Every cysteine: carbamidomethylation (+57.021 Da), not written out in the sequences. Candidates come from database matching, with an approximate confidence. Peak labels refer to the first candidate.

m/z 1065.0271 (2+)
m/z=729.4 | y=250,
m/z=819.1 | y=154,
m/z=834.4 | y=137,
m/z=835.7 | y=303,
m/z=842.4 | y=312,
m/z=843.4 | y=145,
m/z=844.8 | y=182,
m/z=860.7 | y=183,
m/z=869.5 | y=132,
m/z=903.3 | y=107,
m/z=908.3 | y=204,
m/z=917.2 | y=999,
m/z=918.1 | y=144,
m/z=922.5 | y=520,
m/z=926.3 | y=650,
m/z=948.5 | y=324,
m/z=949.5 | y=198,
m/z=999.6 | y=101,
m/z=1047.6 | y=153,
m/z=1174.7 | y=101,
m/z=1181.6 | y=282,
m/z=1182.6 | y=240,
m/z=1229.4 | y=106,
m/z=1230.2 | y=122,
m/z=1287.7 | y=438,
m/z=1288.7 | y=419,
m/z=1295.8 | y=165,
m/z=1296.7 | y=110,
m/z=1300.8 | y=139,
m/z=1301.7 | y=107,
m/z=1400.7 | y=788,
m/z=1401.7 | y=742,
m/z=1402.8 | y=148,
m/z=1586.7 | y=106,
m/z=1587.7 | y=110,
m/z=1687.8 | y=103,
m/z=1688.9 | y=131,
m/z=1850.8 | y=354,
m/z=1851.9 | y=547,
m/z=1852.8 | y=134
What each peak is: 729.4 [y6], 834.4 [b8], 842.4 [y7], 843.4 [y7 isotope], 948.5 [b9], 949.5 [b9 isotope], 1174.7 [b11], 1181.6 [y10], 1182.6 [y10 isotope], 1287.7 [b12], 1288.7 [b12 isotope], 1295.8 [y11], 1296.7 [y11 isotope], 1400.7 [b13], 1401.7 [b13 isotope], 1586.7 [b15], 1587.7 [b15 isotope], 1687.8 [b16], 1688.9 [b16 isotope], 1850.8 [b17]
Call: GFLTDATKNPEIIGETYPY (high)
PTMs: none
Chemical formula: C98H145N21O32
Calculated mass: 2128.0365 Da
Error: +1.5 ppm
Intensity explained: 52%
Bonds covered: 8 of 18
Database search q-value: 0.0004
Source protein: FRAS1-related extracellular matrix protein 2 (FREM2, Q5SZK8)
Neutral mass: 2128.040 Da
Order not fixed by the main ion series: G1-K8, P10-E11, G14-E15, P18-Y19

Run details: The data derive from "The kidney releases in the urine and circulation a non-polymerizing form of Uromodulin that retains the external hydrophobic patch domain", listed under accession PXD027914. This one is from Homo sapiens. Recorded for this sample: method: Orbitrap Fusion Lumos, chymotrypsin digest, CID. The digest was prepared with chymotrypsin. The fragments were produced by CID. Fragment masses are of low resolution, good to about 0.5 m/z.